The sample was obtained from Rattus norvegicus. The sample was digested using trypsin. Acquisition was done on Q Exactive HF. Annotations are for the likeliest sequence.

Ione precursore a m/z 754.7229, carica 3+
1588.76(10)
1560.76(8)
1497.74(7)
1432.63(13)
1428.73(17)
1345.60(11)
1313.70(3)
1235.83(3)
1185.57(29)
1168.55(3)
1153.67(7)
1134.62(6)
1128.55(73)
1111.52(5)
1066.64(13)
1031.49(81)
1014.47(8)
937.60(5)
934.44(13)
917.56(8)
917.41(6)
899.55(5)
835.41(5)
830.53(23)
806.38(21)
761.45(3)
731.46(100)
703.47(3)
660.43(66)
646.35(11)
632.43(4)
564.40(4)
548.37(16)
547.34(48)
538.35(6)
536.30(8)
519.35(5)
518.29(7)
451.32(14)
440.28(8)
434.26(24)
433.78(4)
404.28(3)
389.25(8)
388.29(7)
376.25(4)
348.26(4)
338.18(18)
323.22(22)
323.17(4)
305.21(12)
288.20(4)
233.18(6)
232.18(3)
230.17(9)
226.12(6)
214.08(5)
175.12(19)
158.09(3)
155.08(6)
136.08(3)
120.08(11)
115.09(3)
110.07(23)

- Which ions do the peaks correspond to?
  m/z 155.08: GP internal
m/z 158.09: y_1-NH3
m/z 175.12: y_1
m/z 226.12: PQ internal
m/z 288.20: y_2
m/z 305.21: tag ion
m/z 323.17: PPQ internal
m/z 389.25: y_3
m/z 434.26: b_1
m/z 518.29: y_4
m/z 519.35: a_2
m/z 547.34: b_2
m/z 632.43: a_3
m/z 646.35: y_5
m/z 660.43: b_3
m/z 703.47: a_4
m/z 731.46: b_4
m/z 806.38: y_6
m/z 830.53: b_5
m/z 899.55: b_6-H2O
m/z 917.41: y_7-NH3
m/z 917.56: b_6
m/z 934.44: y_7
m/z 1014.47: y_8-NH3
m/z 1031.49: y_8
m/z 1111.52: y_9-NH3
m/z 1128.55: y_9
m/z 1134.62: b_8
m/z 1168.55: y_10-NH3
m/z 1185.57: y_10
m/z 1345.60: y_11
m/z 1432.63: y_12

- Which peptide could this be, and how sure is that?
  [TMTpro]-EIIAVSC[Carbamidomethyl]GPPQC[Carbamidomethyl]QETIR, 99%

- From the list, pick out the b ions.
  b1, b2, b3, b4, b5, b6 and b8.